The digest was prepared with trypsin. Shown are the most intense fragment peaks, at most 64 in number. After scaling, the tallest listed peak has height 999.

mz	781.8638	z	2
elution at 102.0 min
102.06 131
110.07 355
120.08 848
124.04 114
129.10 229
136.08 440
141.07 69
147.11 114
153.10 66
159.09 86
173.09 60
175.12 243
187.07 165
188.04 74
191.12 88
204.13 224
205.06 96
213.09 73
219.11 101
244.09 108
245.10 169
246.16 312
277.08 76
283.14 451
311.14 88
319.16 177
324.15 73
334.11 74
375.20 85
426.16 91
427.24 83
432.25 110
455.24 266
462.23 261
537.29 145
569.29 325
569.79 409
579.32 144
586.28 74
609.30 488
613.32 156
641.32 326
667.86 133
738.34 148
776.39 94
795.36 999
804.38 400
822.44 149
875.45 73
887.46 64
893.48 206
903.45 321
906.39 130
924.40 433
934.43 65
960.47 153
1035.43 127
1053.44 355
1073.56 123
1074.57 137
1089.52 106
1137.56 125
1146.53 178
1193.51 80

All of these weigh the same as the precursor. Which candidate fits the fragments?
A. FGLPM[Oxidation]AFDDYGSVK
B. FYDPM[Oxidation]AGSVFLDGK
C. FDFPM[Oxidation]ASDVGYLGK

Final answer: B, FYDPM[Oxidation]AGSVFLDGK.

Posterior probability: 99%
Explained peaks:
imm(F) 120.08
y1-H2O 129.10
imm(Y) 136.08
y1 147.11
y2 204.13
a2 283.14
b2 311.14
y3 319.16
b3 426.16
y4 432.25
y11-CH4SO^2 537.29
y11^2 569.29
y11^2 13C 569.79
y5 579.32
y8 822.44
y9-H2O 875.45
y9 893.48
y11-CH4SO 1073.56
y11-CH4SO 13C 1074.57
y11 1137.56
Probable second peptide in the scan: AFVHWYVGEGM[Oxidation]EEGEFSEAR/3 at m/z 782.68, with y1 175.12, b2 219.11, y2 246.16, y3 375.20, b4 455.24, y4 462.23, y5 609.30, b5 641.32, y6 738.34, y7 795.36, b6 804.38, b7 903.45, y8 924.40, b8 960.47, y9 1053.44, b9 1089.52, b10 1146.53